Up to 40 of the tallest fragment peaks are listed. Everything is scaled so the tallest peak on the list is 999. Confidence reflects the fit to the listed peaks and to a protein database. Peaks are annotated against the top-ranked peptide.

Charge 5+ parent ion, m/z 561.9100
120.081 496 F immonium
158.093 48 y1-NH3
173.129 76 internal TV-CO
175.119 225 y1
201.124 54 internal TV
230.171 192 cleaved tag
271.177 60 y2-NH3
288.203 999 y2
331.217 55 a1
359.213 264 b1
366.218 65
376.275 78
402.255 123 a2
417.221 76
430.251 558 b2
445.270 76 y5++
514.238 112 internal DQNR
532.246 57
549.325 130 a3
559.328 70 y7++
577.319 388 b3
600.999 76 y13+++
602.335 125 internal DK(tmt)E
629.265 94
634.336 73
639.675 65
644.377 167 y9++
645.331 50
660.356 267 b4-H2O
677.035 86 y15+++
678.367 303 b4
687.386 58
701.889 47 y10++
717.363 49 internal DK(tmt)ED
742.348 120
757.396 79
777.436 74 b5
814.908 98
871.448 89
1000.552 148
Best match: (tmt)-EAFTVIDQNRDGIIDK(tmt)EDLR, probability 0.99
Error: +2.2 ppm; Matched intensity: 82%; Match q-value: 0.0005

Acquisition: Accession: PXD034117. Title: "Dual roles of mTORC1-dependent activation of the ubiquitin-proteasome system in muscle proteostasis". Sample: Mus musculus. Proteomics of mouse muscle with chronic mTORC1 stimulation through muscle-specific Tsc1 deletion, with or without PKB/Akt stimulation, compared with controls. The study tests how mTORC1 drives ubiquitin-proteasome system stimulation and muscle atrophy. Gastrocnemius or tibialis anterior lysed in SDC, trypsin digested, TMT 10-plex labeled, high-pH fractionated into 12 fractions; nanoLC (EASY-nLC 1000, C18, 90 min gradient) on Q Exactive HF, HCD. Experimental condition: material: skeletal muscle. Digestion: trypsin. The mass spectrometer was Q Exactive HF.